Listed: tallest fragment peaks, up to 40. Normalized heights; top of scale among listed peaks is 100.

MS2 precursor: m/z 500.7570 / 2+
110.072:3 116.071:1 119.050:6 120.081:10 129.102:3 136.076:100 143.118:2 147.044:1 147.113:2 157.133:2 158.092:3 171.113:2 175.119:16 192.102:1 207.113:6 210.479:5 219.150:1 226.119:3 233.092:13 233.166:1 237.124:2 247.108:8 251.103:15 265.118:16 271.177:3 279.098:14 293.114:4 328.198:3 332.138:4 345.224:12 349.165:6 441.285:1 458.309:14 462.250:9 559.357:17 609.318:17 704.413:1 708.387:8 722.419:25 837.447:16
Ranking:
1) YDYTIGIR (firm)
PTMs: none
Calculated mass: 999.5025 Da
Mass error: -3.1 ppm
Backbone bonds with an ion: 6 of 7
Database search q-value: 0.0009
Neutral mass: 999.499 Da
Identified fragments:
110.072 3 unknown
116.071 1 unknown
119.050 6 unknown
120.081 10 unknown
129.102 3 unknown
136.076 100 imm Y
143.118 2 internal IG-CO
147.044 1 unknown
147.113 2 unknown
157.133 2 unknown
158.092 3 y1-NH3
171.113 2 internal IG
175.119 16 y1
192.102 1 unknown
207.113 6 unknown
210.479 5 unknown
219.150 1 unknown
226.119 3 unknown
233.092 13 unknown
233.166 1 unknown
237.124 2 internal YT-CO
247.108 8 internal YT-H2O
251.103 15 a2
265.118 16 internal YT
271.177 3 y2-NH3
279.098 14 b2
293.114 4 unknown
328.198 3 y3-NH3
332.138 4 unknown
345.224 12 y3
349.165 6 unknown
441.285 1 y4-NH3
458.309 14 y4
462.250 9 unknown
559.357 17 y5
609.318 17 unknown
704.413 1 y6-H2O
708.387 8 unknown
722.419 25 y6
837.447 16 y7

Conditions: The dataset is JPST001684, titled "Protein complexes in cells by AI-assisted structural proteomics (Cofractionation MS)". Material from Bacillus subtilis subsp. subtilis str. 168 was analysed. The sample: strain: 168. The digestion used trypsin. Acquisition was done on Q Exactive.